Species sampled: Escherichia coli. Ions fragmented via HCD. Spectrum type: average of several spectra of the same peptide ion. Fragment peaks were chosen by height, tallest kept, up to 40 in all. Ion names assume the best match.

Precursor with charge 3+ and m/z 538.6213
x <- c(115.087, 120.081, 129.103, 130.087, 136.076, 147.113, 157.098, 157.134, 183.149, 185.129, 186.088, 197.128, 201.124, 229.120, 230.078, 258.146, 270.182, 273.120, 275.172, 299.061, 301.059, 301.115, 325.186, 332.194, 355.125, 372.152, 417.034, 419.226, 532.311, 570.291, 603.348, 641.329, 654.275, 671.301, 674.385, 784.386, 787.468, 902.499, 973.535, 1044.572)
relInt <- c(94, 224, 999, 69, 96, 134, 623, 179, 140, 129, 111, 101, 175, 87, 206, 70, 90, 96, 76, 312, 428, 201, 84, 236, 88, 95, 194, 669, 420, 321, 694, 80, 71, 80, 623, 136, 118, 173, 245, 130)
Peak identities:
ion	m/z
y1 +K	147.11
y2 +Q	275.17
y3 +G	332.19
y4 +S	419.23
y5 +I	532.31
y6 +A	603.35
y7 +A	674.39
y8 +L	787.47
y9 +D	902.50
y10 +A	973.54
y11 +A	1044.57
b1 +(+43.01)-L	157.10
b2 +L	270.18
b5 +DNA	570.29
b6 +A	641.33
y1-NH3	130.09
y2-NH3	258.15
a1	129.10
internal LA-CO	157.13
internal LA	185.13
internal NA	186.09
internal IS	201.12
internal LD	229.12
internal DN	230.08
internal SGQ	273.12
internal DNA	301.12
internal DNAA	372.15
Ranking:
  (+43.01)-LLDNAAADLAAISGQK, probability 0.99
Formula: C68H116N20O25; Calculated monoisotopic mass: 1612.8420 Da; Explained intensity: 77%; Bond coverage: 13 of 15